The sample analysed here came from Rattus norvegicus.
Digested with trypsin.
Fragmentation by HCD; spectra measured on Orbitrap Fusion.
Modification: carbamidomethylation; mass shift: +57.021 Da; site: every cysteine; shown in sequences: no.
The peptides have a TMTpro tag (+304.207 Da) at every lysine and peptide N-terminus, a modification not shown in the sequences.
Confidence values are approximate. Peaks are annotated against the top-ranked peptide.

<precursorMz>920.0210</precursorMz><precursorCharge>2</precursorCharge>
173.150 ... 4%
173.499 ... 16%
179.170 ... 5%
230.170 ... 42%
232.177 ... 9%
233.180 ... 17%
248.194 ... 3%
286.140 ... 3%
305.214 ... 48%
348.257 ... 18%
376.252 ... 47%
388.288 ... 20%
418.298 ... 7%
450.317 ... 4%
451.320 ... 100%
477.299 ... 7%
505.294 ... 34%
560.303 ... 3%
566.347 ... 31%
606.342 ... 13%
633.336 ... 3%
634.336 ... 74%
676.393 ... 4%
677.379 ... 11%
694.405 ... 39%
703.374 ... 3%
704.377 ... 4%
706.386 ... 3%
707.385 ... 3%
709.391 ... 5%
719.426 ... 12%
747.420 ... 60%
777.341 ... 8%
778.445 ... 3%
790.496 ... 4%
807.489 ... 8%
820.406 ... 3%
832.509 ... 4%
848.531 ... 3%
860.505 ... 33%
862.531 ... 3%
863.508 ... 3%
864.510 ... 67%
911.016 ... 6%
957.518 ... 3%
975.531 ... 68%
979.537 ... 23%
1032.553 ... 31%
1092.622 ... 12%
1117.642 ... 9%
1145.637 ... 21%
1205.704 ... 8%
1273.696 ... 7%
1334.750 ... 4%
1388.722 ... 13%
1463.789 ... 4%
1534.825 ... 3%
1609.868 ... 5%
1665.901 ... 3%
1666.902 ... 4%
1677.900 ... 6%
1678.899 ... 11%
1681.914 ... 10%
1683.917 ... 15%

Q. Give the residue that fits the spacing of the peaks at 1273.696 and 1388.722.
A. Gap of 115.026 observed, consistent with residue mass 115.027 for aspartate (D).

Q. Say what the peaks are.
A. 451.320 -> y1 +K, 566.347 -> y2 +D, 694.405 -> y3 +Q, 807.489 -> y4 +I, 864.510 -> y5 +G, 979.537 -> y6 +D, 1092.622 -> y7 +L, 1205.704 -> y8 +L, 1334.750 -> y9 +E, 1463.789 -> y10 +E, 376.252 -> b1 +A, 505.294 -> b2 +E, 634.336 -> b3 +E, 747.420 -> b4 +L, 860.505 -> b5 +L, 975.531 -> b6 +D, 1032.553 -> b7 +G, 1145.637 -> b8 +I, 1273.696 -> b9 +Q, 1388.722 -> b10 +D, 676.393 -> y3-H2O, 677.379 -> y3-NH3, 957.518 -> b6-H2O, 348.257 -> a1, 477.299 -> a2, 606.342 -> a3, 719.426 -> a4, 832.509 -> a5, 1117.642 -> a8, 911.016 -> prec-H2O++, 286.140 -> int(LDG), 305.214 -> cleaved tag

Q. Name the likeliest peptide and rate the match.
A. AEELLDGIQDK
Confidence: secure, 99%

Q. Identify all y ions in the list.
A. y1, y2, y3, y4, y5, y6, y7, y8, y9 and y10.

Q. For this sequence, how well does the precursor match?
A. A theoretical m/z of 920.0214 puts the error at -0.4 ppm.

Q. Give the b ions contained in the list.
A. b1, b2, b3, b4, b5, b6, b7, b8, b9 and b10.

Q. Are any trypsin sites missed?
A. The peptide contains none.